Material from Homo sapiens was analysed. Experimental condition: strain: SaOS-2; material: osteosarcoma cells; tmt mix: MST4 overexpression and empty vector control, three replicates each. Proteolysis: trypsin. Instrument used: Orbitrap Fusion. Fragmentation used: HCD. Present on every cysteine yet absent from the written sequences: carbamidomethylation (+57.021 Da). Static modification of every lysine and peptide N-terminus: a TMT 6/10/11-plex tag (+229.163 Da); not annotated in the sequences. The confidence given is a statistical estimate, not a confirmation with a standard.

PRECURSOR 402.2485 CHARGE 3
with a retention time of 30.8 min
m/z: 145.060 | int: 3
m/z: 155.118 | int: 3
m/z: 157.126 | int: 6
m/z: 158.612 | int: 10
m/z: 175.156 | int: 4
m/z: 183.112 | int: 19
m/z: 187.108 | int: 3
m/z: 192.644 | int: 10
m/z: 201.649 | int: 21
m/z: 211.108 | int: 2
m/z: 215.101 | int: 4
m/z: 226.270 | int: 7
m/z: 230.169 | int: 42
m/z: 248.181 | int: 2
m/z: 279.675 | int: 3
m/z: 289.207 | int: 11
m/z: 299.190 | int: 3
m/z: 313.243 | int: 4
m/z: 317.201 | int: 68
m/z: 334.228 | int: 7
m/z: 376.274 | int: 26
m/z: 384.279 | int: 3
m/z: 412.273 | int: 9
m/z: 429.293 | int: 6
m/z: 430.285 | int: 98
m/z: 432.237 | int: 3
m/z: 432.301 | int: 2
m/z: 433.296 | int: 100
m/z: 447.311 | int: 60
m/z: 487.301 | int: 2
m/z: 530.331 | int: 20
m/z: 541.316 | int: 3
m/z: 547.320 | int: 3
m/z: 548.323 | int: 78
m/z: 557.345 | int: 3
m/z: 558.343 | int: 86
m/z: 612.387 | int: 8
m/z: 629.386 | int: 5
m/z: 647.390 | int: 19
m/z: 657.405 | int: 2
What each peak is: y1 +K = 376.274 | y2 +G = 433.296 | y3 +D = 548.323 | y4 +V = 647.390 | b1 +S = 317.201 | b2 +I = 430.285 | b3 +Q = 558.343 | b4 +V = 657.405 | y4-H2O = 629.386 | b2-H2O = 412.273 | b3-NH3 = 541.316 | a1 = 289.207 | internal-VD-CO = 187.108 | internal-VD = 215.101 | intact tag = 230.169
Call: SIQVDGK, 0.99
Chemical formula: C47[13C]8H95N11[15N]2O16 | Mass error: +0.7 ppm | Intensity explained: 72% | Backbone bonds with an ion: 6 of 6 | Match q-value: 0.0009 | Residues the ladder does not order: none